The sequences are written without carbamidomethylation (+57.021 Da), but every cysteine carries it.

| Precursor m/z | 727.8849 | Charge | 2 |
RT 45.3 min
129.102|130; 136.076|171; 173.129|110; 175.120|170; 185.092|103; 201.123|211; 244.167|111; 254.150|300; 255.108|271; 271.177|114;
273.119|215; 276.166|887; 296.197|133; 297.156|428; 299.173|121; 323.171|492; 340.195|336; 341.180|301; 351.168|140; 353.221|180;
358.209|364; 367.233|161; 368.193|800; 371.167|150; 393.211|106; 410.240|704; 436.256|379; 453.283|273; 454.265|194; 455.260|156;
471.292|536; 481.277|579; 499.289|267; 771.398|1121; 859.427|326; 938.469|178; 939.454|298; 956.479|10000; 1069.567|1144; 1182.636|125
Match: GGASLLPSPAVNDTR
Estimated probability: 0.90
Other candidates: none
Modifications: none
Precursor error: +1.9 ppm
Intensity explained: 71%
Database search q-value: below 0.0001
Taxon: Sordaria macrospora
Precursor neutral mass: 1453.755 Da
Fragment matches: 175.120 [y_1]; 276.166 [y_2]; 859.427 [y_8]; 956.479 [y_9]; 1069.567 [y_10]; 1182.636 [y_11]; 273.119 [b_4]; 499.289 [b_6]; 938.469 [y_9-H2O]; 939.454 [y_9-NH3]; 255.108 [b_4-H2O]; 368.193 [b_5-H2O]; 481.277 [b_6-H2O]; 471.292 [a_6]; 173.129 [internal SL-CO]; 185.092 [internal PS]; 201.123 [internal SL]

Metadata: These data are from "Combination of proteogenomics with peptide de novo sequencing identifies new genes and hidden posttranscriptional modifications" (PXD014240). Sample origin: Sordaria macrospora. Sample conditions: strain: R19027 (wild type); genotype: wild type; genome: PRJNA391581; material: mycelium; time: 7 days; medium: BMM liquid medium; method: trypsin digestion, pH 8. The peptides result from digestion with trypsin.